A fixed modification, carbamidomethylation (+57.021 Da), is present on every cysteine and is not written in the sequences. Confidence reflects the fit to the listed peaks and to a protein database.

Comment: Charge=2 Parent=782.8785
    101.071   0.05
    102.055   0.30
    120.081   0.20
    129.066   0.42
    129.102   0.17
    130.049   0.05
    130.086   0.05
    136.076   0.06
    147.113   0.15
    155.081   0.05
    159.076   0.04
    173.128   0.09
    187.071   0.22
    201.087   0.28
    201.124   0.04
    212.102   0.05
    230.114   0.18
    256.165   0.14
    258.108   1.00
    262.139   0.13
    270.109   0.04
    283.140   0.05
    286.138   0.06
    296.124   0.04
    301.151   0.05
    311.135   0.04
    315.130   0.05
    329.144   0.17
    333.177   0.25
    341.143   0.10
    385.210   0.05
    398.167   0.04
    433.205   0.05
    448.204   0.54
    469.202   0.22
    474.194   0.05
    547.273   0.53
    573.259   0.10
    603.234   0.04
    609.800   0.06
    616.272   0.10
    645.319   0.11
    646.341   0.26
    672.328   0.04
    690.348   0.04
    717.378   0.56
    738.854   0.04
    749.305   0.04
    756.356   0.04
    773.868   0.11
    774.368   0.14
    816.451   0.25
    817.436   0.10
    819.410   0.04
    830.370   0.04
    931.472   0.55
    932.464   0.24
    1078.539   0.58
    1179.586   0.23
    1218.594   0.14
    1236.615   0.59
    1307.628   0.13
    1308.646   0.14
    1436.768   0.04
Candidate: AGEAGTFDVAVVDADK, near certain
Molecular formula: C67H105N17O26 | Mass error: +0.5 ppm | Bonds covered: 14 of 15 | Species: Homo sapiens | Stretches of unproven order: A1-G2
Interpreted peaks: 101.071 (a2), 102.055 (E immonium), 120.081 (F immonium), 129.066 (b2), 129.102 (y1-H2O), 130.086 (y1-NH3), 147.113 (y1), 159.076 (int(GT)), 187.071 (int(GE)), 201.087 (int(EA)), 230.114 (a3), 258.108 (b3), 262.139 (y2), 286.138 (int(DVA)), 301.151 (a4), 311.135 (b4-H2O), 315.130 (int(GEAG)), 329.144 (b4), 333.177 (y3), 385.210 (int(DVAV)), 433.205 (int(FDVA)), 448.204 (y4), 469.202 (b6-H2O), 547.273 (y5), 609.800 (y12-H2O 2+), 616.272 (b7-H2O), 645.319 (y13-H2O 2+), 646.341 (y6), 717.378 (y7), 749.305 (b8), 773.868 (prec-H2O 2+), 774.368 (prec-NH3 2+), 816.451 (y8), 830.370 (b9-H2O), 931.472 (y9), 1078.539 (y10), 1179.586 (y11), 1218.594 (y12-H2O), 1236.615 (y12)

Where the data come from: Taxon: Homo sapiens. Peptides were fragmented with HCD.